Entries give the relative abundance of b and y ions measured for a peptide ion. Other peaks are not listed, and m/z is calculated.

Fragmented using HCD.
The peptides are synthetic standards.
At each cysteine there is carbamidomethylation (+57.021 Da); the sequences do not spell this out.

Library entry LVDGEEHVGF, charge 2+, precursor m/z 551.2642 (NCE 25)
166.086   40 "y1"
213.160   300 "b2"
223.108   20 "y2"
328.187   10 "b3"
445.188   40 "y8²⁺"
459.235   30 "y4"
494.722   100 "y9²⁺"
588.278   20 "y5"
717.320   10 "y6"
774.342   40 "y7"
879.421   10 "b8"
889.369   999 "y8"
988.437   70 "y9"

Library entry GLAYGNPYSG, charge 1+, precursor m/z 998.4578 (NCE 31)
171.113   70 "b2"
242.150   190 "b3"
326.135   130 "y3"
423.187   999 "y4"
537.230   90 "y5"
576.278   80 "b6"
836.394   70 "b8"

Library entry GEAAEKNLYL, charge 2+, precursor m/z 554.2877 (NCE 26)
132.102   290 "y1"
187.071   390 "b2"
258.108   220 "b3"
295.165   350 "y2"
329.146   50 "b4"
350.667   20 "b7²⁺"
407.209   80 "b8²⁺"
458.188   60 "b5"
461.256   10 "y8²⁺"
488.740   30 "b9²⁺"
586.283   50 "b6"
650.387   110 "y5"
700.326   160 "b7"
779.430   200 "y6"
813.410   999 "b8"
850.467   220 "y7"
921.504   280 "y8"
976.473   360 "b9"

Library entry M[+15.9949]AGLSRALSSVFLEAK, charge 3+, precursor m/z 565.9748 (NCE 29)
147.113   130 "y1"
218.150   240 "y2"
219.080   220 "b2"
276.101   60 "b3"
347.193   60 "y3"
352.181   70 "b7²⁺"
353.710   10 "y6²⁺"
408.723   40 "b8²⁺"
440.742   10 "y8²⁺"
452.239   30 "b9²⁺"
460.277   90 "y4"
607.345   250 "y5"
610.854   30 "y11²⁺"
618.824   20 "b12²⁺"
654.370   240 "y12²⁺"
675.366   10 "b13²⁺"
703.356   30 "b7"
706.413   80 "y6"
710.912   120 "y13²⁺"
739.422   999 "y14²⁺"
774.941   370 "y15²⁺"
793.445   80 "y7"
816.440   30 "b8"
880.477   130 "y8"
990.504   30 "b10"
1089.572   20 "b11"
1236.641   10 "b12"

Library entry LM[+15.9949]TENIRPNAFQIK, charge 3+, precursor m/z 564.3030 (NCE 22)
261.127   158 "b2"
665.367   105 "y11²⁺"
715.891   999 "y12²⁺"
789.409   158 "y13²⁺"

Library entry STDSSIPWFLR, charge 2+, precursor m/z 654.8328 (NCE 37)
175.119   130 "y1"
189.087   130 "b2"
288.203   40 "y2"
304.114   80 "b3"
359.705   30 "y5²⁺"
391.146   30 "b4"
435.271   60 "y3"
621.351   60 "y4"
718.404   999 "y5"
831.488   120 "y6"
918.520   150 "y7"
1005.552   170 "y8"
1120.579   190 "y9"

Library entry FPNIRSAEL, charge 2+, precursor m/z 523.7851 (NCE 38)
132.102   240 "y1"
245.128   70 "b2"
359.171   20 "b3"
393.716   50 "b7²⁺"
450.251   220 "y8²⁺"
575.315   210 "y5"
628.357   10 "b5"
688.399   280 "y6"
715.389   20 "b6"
786.426   150 "b7"
802.442   999 "y7"
899.495   559 "y8"
915.468   70 "b8"

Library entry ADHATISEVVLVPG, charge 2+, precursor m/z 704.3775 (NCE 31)
173.092   999 "y2"
272.160   50 "y3"
324.130   20 "b3"
395.167   30 "b4"
413.190   30 "b8²⁺"
462.725   170 "b9²⁺"
496.215   60 "b5"
512.259   90 "b10²⁺"
609.299   90 "b6"
696.331   40 "b7"
825.374   210 "b8"
924.442   500 "b9"
1023.511   529 "b10"
1136.595   250 "b11"
1235.663   120 "b12"

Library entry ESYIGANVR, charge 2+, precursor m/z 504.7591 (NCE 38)
175.119   90 "y1"
217.082   60 "b2"
274.187   20 "y2"
380.145   10 "b3"
388.230   30 "y3"
459.267   60 "y4"
516.289   999 "y5"
629.373   340 "y6"
792.436   120 "y7"
879.468   40 "y8"

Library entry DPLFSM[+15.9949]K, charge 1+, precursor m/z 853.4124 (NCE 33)
147.113   101 "y1"
213.087   261 "b2"
294.148   348 "y2"
326.171   999 "b3"
381.180   782 "y3"
473.239   391 "b4"
528.249   492 "y4"
560.271   304 "b5"
641.333   87 "y5"
707.307   43 "b6"
738.385   753 "y6"

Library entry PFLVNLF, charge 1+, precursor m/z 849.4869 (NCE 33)
245.128   939 "b2"
279.170   50 "y2"
358.213   999 "b3"
393.213   10 "y3"
457.281   230 "b4"
571.324   180 "b5"
684.408   110 "b6"

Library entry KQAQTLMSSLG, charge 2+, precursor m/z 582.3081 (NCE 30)
189.123   799 "y2"
257.161   40 "b2"
276.155   120 "y3"
279.156   40 "b5²⁺"
328.198   60 "b3"
335.698   320 "b6²⁺"
363.187   70 "y4"
401.218   300 "b7²⁺"
444.734   80 "b8²⁺"
456.257   100 "b4"
488.250   30 "b9²⁺"
494.228   60 "y5"
544.792   20 "b10²⁺"
557.304   260 "b5"
670.388   999 "b6"
801.429   400 "b7"
836.418   20 "y8"
888.461   180 "b8"
907.455   40 "y9"
975.493   649 "b9"

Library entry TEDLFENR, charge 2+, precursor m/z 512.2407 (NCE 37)
175.119   260 "y1"
231.098   559 "b2"
283.140   20 "y4²⁺"
289.162   549 "y2"
346.124   529 "b3"
418.204   320 "y3"
459.209   20 "b4"
565.273   759 "y4"
678.357   599 "y5"
793.384   999 "y6"
922.427   90 "y7"